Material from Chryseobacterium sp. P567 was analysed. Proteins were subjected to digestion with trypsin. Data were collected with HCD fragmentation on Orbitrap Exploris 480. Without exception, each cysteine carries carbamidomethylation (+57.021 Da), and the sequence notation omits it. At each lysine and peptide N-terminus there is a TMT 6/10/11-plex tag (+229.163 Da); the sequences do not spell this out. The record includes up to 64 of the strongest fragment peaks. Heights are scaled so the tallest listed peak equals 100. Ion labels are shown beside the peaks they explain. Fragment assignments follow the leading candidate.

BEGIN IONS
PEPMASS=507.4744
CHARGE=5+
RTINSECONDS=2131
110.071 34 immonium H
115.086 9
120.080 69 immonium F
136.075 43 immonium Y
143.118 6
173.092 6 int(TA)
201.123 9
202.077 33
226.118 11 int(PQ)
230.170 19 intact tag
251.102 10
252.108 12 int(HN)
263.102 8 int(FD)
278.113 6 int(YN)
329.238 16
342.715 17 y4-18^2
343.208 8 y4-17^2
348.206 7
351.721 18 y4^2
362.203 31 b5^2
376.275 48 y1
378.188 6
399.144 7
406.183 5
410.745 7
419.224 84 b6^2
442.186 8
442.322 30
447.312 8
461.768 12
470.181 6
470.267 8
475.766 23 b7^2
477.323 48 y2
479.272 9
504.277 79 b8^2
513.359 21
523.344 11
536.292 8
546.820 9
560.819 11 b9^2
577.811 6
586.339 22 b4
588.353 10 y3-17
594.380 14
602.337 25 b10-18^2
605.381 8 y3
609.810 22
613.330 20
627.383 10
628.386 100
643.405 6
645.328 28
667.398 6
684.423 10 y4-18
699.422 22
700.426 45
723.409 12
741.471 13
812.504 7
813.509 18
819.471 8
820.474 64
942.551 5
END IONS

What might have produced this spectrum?
AN(deam)GLHNIGITAFDYNPQTK
Confidence: 0.95